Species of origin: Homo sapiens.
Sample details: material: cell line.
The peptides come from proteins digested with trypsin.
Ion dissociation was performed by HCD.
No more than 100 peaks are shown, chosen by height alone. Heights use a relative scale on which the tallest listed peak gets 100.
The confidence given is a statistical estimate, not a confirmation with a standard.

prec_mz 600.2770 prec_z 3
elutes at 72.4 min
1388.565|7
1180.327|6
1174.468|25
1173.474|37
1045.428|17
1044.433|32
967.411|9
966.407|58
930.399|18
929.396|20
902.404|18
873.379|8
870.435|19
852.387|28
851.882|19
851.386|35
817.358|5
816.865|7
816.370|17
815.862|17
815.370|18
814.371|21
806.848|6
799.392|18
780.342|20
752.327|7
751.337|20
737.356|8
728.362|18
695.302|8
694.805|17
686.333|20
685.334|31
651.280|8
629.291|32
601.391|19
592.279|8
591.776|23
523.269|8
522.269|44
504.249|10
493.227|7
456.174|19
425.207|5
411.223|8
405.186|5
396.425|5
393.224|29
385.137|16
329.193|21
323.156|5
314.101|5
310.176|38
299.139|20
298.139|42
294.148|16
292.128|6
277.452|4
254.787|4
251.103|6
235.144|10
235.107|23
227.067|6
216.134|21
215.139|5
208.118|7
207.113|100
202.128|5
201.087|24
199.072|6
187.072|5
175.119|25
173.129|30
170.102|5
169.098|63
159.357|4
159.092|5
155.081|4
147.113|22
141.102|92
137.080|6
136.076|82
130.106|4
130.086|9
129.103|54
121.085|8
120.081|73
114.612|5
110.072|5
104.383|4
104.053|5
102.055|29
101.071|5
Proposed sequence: PAELSKEDDEYEAFR
Conf.: confident
Modifications: none | Mass error: +1.9 ppm | Bonds covered: 13 of 14 | Precursor neutral mass: 1797.809 Da | Residues whose order the peaks leave open: A13-F14
Matched peaks:
ion	m/z
y1	175.12
y3	393.22
y4	522.27
y5	685.33
y6	814.37
y7	929.40
y8	1044.43
y9	1173.47
y10++	651.28
y11++	694.81
y12++	751.34
y13++	815.86
y14++	851.39
b2	169.10
b3	298.14
b4	411.22
b8	870.44
b9++	493.23
y4-H2O	504.25
y13-H2O++	806.85
b12-H2O	1388.57
a2	141.10
int(AE)	201.09
int(SK)	216.13
imm. E	102.06
imm. F	120.08
imm. Y	136.08
imm. F iso1	121.09
imm. Y iso1	137.08
b2 iso1	170.10
y4 iso1	523.27
y5 iso1	686.33
y11++ iso1	695.30
y6 iso1	815.37
y13++ iso1	816.37
y13++ iso2	816.87
y14++ iso1	851.88
y14++ iso2	852.39
y7 iso1	930.40
y8 iso1	1045.43
y9 iso1	1174.47